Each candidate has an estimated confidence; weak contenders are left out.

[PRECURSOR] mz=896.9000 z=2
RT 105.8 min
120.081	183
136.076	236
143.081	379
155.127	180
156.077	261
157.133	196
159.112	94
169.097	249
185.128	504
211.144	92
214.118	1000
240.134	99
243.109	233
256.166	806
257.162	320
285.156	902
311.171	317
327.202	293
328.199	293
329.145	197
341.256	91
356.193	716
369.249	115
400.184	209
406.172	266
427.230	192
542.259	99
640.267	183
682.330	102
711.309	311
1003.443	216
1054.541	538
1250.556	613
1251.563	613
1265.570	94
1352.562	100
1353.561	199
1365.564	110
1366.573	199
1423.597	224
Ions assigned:
ion	m/z
y1+ +H	156.077
y2+ +S	243.109
y3+ +Y	406.172
y5+ +AY	640.267
y6+ +A	711.309
y12+	1366.573
b2+ +AA	143.081
b3+ +A	214.118
b4+ +A	285.156
b5+ +A	356.193
b6+ +A	427.230
b7+ +D	542.259
a4+	257.162
a5+	328.199
internal AAAD	329.145
imm(Y)	136.076
Peptide candidates:
  AAAAAADPN[+0.9840]AAWAAYYSH, probability 95%
PTMs: deamidation on N9 | Elemental formula: C81H109N21O26 | Theoretical neutral mass: 1791.7853 Da | Precursor error: +0.1 ppm | Backbone bonds with an ion: 11 of 17 | Protein: Far upstream element-binding protein 2 (KHSRP, Q92945) | Protein's organism: Homo sapiens | Observed mass: 1791.785 Da

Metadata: Sample organism: Homo sapiens. Tandem mass spectra were obtained by HCD.